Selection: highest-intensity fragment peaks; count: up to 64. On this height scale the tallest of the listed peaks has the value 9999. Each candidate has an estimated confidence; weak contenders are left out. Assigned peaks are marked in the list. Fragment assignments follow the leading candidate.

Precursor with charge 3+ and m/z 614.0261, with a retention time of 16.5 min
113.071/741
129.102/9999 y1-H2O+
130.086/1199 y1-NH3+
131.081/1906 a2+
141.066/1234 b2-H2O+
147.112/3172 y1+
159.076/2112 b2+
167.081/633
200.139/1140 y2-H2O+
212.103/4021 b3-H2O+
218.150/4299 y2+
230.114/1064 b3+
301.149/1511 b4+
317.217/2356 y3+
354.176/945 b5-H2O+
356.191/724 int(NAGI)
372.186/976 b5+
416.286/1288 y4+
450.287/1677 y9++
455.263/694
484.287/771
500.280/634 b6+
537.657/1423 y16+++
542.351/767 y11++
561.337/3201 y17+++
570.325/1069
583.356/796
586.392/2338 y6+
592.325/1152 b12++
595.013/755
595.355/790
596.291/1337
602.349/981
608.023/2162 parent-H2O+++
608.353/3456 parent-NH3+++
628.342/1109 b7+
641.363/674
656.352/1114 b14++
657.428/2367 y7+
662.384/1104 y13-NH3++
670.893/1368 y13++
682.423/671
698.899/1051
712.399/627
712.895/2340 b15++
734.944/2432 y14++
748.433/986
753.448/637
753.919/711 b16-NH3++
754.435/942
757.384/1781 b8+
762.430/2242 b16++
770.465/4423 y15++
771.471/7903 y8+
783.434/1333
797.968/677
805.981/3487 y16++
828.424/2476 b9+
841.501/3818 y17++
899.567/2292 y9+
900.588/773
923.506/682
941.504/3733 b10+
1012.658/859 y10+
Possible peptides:
1) GTAAAKQEALKNAGIVVAK, near certain
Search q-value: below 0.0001; Protein's organism: Akkermansia muciniphila; Observed mass: 1839.056 Da; Order not shown by the fragments: G1-T2

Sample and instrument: Organism of origin: Akkermansia muciniphila ATCC BAA-835. Conditions of this sample: strain: MucT (ATCC BAA-835); material: cells; medium: basal medium; treatment: vehicle control; time: 21 h. The proteins were cleaved with trypsin. The spectra come from Orbitrap Exploris 480, and fragmentation was by HCD.